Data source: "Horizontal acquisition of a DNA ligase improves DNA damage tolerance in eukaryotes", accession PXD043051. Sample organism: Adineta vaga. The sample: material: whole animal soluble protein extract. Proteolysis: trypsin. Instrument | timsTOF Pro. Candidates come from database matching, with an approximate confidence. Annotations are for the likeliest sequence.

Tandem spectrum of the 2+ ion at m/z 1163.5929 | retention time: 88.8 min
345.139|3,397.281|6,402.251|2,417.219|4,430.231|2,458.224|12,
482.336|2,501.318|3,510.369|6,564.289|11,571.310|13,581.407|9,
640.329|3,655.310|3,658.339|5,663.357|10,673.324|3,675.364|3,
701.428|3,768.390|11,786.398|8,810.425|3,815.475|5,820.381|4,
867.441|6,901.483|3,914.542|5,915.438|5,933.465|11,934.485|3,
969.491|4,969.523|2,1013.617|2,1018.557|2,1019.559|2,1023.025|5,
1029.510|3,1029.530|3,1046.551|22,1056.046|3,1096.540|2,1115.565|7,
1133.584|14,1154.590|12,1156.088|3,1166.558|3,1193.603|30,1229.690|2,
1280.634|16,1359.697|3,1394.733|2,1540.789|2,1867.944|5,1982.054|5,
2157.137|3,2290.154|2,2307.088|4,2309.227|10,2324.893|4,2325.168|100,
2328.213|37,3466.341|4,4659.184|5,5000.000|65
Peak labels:
417.22 → y3 +NQR
564.29 → y4 +F
663.36 → y5 +V
810.43 → y6 +F
867.44 → y7 +G
1096.54 → y9 +QT
1193.60 → y10 +P
1280.63 → y11 +S
1540.79 → y13 +FI
1982.05 → y17
1056.05 → y18^2 +E
345.14 → b3 +NTE
458.22 → b4 +L
571.31 → b5 +L
658.34 → b6 +S
786.40 → b7 +Q
933.47 → b8 +F
1046.55 → b9 +I
1133.58 → b10 +S
640.33 → b6-H2O
768.39 → b7-H2O
1029.53 → b9-NH3
1115.57 → b10-H2O
430.23 → a4
1018.56 → a9
1154.59 → p-H2O^2
Candidate: NTELLSQFISPQTGFVFNQR
Estimated confidence: 99%
Close rivals: n/a
Modified residues: none
Mass error: -1.8 ppm
Intensity explained: 40%
Backbone bonds with an ion: 15 of 19
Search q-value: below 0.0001
Order not shown by the fragments: N1-T2, Q12-T13, N18-R20